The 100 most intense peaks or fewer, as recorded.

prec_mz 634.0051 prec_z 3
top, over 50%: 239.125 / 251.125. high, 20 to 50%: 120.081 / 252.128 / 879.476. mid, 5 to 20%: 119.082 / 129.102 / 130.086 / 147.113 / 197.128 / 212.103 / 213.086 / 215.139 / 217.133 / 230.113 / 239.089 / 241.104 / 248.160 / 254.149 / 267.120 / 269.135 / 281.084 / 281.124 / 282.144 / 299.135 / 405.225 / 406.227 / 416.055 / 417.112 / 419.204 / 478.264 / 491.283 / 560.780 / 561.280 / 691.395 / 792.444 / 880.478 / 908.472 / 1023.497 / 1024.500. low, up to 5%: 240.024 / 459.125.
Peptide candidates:
1. [-17.0265]-QAVLTQPNSVSTSLGSTVK | probable, 90%
Precursor mass error: -0.8 ppm
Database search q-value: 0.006
Protein match: Ig-like domain-containing protein (AC109901.2, D3ZE07)
Protein positions: 1-19
Organism: Rattus norvegicus
Residues whose order the peaks leave open: Q1-V3, L4-V10, S13-L14, G15-V18
Explained peaks: y9 879.476, y1 147.113, y5 491.283, y1-H2O 129.102, b3 282.144, y9 iso1 880.478, b5-H2O 478.264, y1-NH3 130.086, y7 691.395, y8 792.444, a3 254.149

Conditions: The biological material was derived from Rattus norvegicus. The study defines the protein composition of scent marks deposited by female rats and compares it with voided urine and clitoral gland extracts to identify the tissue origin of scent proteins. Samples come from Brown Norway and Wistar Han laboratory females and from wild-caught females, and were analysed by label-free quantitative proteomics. The sample: method: nanoLC-MS/MS, data-dependent acquisition, label-free. The digesting enzyme was trypsin.